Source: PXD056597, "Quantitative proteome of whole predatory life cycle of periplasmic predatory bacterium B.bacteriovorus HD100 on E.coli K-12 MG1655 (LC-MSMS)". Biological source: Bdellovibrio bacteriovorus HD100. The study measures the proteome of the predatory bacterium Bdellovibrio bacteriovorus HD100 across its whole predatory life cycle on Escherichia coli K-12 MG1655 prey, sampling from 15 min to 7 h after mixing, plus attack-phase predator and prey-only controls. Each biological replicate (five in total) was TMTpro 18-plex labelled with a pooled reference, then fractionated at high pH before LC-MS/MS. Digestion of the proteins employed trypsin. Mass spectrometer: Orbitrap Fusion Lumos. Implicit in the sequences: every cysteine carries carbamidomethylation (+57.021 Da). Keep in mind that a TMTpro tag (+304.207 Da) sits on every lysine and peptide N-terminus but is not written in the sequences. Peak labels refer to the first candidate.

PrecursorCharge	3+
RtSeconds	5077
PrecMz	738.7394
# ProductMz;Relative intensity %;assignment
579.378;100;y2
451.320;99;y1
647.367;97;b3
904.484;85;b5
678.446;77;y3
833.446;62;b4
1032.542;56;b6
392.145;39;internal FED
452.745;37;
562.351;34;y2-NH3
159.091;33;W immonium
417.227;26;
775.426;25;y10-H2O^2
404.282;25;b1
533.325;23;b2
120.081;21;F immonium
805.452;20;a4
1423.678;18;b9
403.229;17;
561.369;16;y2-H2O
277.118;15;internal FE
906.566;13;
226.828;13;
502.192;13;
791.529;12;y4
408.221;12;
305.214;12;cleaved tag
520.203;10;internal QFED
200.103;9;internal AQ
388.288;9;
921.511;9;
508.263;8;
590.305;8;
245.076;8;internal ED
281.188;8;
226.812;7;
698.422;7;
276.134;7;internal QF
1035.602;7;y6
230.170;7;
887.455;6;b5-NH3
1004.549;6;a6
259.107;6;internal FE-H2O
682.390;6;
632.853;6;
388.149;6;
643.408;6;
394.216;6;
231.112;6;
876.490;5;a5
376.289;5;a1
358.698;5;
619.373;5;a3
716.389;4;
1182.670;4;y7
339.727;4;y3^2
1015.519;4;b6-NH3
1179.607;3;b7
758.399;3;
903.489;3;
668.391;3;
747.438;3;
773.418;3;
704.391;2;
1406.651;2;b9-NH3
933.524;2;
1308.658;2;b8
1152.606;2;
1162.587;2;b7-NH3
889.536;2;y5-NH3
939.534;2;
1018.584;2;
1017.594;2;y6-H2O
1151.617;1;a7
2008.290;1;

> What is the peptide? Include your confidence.
VENWAQFEDIVQK
Posterior probability: 99%